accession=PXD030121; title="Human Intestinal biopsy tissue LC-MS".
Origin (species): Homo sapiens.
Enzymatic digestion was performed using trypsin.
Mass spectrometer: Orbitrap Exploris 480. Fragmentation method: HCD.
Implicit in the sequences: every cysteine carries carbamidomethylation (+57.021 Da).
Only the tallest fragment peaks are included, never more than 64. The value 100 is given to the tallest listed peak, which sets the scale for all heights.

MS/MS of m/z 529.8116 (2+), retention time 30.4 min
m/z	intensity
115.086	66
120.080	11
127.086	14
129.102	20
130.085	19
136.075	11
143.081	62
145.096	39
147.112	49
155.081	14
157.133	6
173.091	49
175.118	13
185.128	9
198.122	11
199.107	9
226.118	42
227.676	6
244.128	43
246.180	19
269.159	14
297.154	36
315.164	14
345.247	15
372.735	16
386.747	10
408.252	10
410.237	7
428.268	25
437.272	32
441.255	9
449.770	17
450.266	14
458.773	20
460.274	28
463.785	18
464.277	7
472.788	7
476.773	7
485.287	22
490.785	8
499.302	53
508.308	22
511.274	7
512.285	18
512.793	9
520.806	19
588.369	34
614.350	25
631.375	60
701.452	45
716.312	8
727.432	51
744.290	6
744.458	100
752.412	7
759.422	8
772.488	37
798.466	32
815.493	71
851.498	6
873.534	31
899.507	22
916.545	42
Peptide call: AATALK(+43.01)DVVK (high)
Mods: carbamylation on K6 | Explained intensity: 68% | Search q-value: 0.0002 | Organism: Homo sapiens | Neutral mass: 1057.609 Da | Stretches of unproven order: none
Marked peaks:
115.086	66	a2
120.080	11	?
127.086	14	?
129.102	20	y1-H2O
130.085	19	y1-NH3
136.075	11	?
143.081	62	b2
145.096	39	internal AT-CO
147.112	49	y1
155.081	14	internal AT-H2O
157.133	6	internal AL-CO
173.091	49	internal AT
175.118	13	?
185.128	9	internal AL
198.122	11	?
199.107	9	?
226.118	42	b3-H2O
227.676	6	?
244.128	43	b3
246.180	19	y2
269.159	14	?
297.154	36	b4-H2O
315.164	14	b4
345.247	15	y3
372.735	16	y6++
386.747	10	?
408.252	10	y7++
410.237	7	b5-H2O
428.268	25	?
437.272	32	?
441.255	9	?
449.770	17	y8-H2O++
450.266	14	y8-NH3++
458.773	20	y8++
460.274	28	y4
463.785	18	?
464.277	7	?
472.788	7	?
476.773	7	?
485.287	22	y9-H2O++
490.785	8	?
499.302	53	?
508.308	22	?
511.274	7	?
512.285	18	?
512.793	9	?
520.806	19	parent-H2O++
588.369	34	?
614.350	25	y5-NH3
631.375	60	y5
701.452	45	?
716.312	8	?
727.432	51	y6-NH3
744.290	6	?
744.458	100	y6
752.412	7	?
759.422	8	?
772.488	37	?
798.466	32	y7-NH3
815.493	71	y7
851.498	6	?
873.534	31	?
899.507	22	y8-NH3
916.545	42	y8